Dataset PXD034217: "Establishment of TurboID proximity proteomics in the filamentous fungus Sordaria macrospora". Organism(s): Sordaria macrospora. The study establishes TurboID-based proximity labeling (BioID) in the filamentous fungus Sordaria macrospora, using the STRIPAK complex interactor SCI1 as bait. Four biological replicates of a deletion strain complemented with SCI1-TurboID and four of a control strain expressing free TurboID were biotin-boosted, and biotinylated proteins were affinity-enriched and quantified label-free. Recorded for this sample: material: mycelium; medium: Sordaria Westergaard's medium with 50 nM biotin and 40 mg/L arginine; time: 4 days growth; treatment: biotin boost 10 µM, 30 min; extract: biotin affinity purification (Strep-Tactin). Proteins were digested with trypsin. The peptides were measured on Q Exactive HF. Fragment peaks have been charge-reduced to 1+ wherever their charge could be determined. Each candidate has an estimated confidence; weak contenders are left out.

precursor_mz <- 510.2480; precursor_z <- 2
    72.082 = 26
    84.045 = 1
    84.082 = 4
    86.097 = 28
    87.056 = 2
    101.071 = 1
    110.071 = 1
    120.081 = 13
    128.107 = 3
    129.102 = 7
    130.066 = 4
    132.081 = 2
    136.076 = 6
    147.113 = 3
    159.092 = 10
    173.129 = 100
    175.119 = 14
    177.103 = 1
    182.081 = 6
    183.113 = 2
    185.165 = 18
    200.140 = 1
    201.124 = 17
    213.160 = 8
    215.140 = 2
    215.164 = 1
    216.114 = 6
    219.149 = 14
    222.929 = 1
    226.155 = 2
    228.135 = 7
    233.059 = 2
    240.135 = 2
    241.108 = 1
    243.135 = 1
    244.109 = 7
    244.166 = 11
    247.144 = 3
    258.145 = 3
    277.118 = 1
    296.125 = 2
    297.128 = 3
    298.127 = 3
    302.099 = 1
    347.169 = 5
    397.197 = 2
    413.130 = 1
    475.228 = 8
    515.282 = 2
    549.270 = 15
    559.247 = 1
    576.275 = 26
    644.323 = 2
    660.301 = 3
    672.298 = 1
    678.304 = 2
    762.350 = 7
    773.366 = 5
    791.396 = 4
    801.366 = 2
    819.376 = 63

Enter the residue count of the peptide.
It contains 9 residues.

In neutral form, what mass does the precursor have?
It comes to 1018.481 Da, via (m/z − 1.00728) × 2.

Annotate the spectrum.
173.129 a2 | 819.376 y7 | 86.097 imm(L/I) | 576.275 y5 | 201.124 b2 | 175.119 y1 | 159.092 imm(W) | 475.228 y4 | 244.109 internal GW | 762.350 y6 | 216.114 internal GW-CO | 347.169 y3 | 258.145 b3 | 240.135 b3-H2O | 183.113 b2-H2O | 801.366 y7-H2O | 84.045 imm(Q-NH3) | 101.071 imm(Q) | 559.247 y5-NH3

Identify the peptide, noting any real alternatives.
SIGWTQGDR [0.99]

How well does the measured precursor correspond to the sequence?
Using the theoretical m/z of 510.2489, one obtains an error of -1.7 ppm.

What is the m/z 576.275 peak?
The ion at m/z 576.275 is y5, corresponding to the last 5 residues (TQGDR), charge 1+.